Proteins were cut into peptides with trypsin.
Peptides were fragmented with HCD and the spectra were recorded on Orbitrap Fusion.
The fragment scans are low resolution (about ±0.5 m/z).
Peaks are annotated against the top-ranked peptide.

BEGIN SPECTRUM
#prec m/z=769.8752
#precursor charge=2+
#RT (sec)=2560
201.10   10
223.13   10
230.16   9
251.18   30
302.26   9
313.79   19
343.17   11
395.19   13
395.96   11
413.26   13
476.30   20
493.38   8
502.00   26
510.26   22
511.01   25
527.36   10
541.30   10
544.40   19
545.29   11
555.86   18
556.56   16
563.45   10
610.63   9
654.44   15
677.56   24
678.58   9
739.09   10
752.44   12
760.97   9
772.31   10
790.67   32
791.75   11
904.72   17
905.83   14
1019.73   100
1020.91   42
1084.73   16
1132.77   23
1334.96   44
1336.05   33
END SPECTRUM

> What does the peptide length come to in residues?
A total of 14 residues.

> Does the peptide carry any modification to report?
No.

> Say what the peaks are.
251.18 (b(2)), 476.30 (b(4)), 563.45 (b(5)), 677.56 (b(6)), 790.67 (b(7)), 904.72 (b(8)), 1019.73 (b(9)), 1132.77 (b(10)), 610.63 (b(11)++), 1334.96 (b(12)), 302.26 (y(3)-H2O), 760.97 (precursor-H2O++), 678.58 (b(6) isotope), 791.75 (b(7) isotope), 1020.91 (b(9) isotope), 1336.05 (b(12) isotope)

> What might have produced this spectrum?
1) HLPQSNLNDISDVS (prob. 99%)

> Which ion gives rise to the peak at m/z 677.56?
The peak at m/z 677.56 belongs to b(6), i.e. the first 6 residues (HLPQSN), charge 1+.

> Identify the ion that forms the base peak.
Assignment for m/z 1019.73: b(9), i.e. the first 9 residues (HLPQSNLND), charge 1+.

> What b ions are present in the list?
b2, b4, b5, b6, b7, b8, b9, b10, b11 and b12.

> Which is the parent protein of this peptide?
1-aminocyclopropane-1-carboxylate oxidase 2 (ACO2, Q41931), residues 97 to 110; it is shared, with other genes numbering 2.